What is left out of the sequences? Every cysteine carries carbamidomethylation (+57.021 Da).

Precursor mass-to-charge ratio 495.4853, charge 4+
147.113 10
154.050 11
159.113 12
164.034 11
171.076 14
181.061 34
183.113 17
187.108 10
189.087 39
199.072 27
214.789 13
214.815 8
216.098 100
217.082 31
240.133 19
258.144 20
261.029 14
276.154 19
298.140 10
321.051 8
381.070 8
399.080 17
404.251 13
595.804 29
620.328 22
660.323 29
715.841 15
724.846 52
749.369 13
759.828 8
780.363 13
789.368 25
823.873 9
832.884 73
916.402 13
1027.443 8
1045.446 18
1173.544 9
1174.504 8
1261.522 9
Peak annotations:
y1: 147.113
VS-CO internal: 159.113
VS internal: 187.108
SE-CO internal: 189.087
b2-NH3: 199.072
b2: 216.098
SE internal: 217.082
y2-H2O: 258.144
y2: 276.154
b3-NH3: 298.140
y3: 404.251
y10++: 595.804
y5: 620.328
y11++: 660.323
y12-H2O++: 715.841
y12++: 724.846
y6: 749.369
y13-H2O++: 780.363
y13++: 789.368
y14-H2O++: 823.873
y14++: 832.884
Top hit: SQVSEEEGREVESEKEK (very high, 99%)
Calculated mass: 1977.9127 Da
Precursor mass error: -0.3 ppm
Intensity explained: 70%
Cleavages seen: 11 of 16
Protein's organism: Mus musculus

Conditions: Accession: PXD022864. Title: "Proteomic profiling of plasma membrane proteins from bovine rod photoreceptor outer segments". The study's record names Bos taurus and Mus musculus. Recorded for this sample: material: retina serial section; section number: 5. Protease: trypsin. Fragment spectra were generated by HCD and measured on Q Exactive HF.